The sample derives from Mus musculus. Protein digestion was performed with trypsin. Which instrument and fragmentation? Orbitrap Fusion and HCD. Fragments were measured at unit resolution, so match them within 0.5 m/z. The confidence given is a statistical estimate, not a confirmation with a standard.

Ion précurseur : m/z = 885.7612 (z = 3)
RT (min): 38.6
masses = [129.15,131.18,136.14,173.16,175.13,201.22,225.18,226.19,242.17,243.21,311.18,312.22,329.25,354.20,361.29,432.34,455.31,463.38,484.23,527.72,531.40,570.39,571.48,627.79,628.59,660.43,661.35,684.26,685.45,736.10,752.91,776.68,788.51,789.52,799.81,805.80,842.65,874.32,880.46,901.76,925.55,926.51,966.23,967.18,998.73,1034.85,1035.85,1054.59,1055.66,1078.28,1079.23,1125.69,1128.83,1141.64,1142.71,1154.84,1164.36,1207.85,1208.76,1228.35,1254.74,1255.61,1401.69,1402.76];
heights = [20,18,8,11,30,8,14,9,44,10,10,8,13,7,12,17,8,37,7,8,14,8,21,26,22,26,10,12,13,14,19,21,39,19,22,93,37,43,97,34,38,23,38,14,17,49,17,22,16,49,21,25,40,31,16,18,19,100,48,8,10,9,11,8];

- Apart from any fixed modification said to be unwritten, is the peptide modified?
  No reportable modification.

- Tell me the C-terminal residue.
  Arginine, R.

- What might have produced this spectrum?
  LQSATSHESMLTDLSEHQEVASVR
Confidence: almost certain, 99%

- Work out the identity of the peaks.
  y22²⁺ 1207.85
y22³⁺ 805.80
y19²⁺ 1078.28
y18²⁺ 1034.85
b2 242.17
y20²⁺ 1128.83
y7 788.51
y8 925.55
y17²⁺ 966.23
y8²⁺ 463.38
y16²⁺ 901.76
y10 1141.64
y1 175.13
y11²⁺ 627.79
y6 660.43
y8 isotope 926.51
y9 1054.59
y21³⁺ 776.68
y21²⁺ 1164.36
y7 isotope 789.52
y20³⁺ 752.91
b18²⁺ 998.73
y4 432.34
y9 isotope 1055.66
y10 isotope 1142.71
y13²⁺ 736.10
y5 531.40
b2-NH3 225.18
b3 329.25
y12²⁺ 685.45
y3 361.29
b13 1401.69
b3-H2O 311.18
y11 1254.74
y6 isotope 661.35
y11 isotope 1255.61
b13 isotope 1402.76
b6-H2O 570.39
b5-NH3 484.23
b7-H2O²⁺ 354.20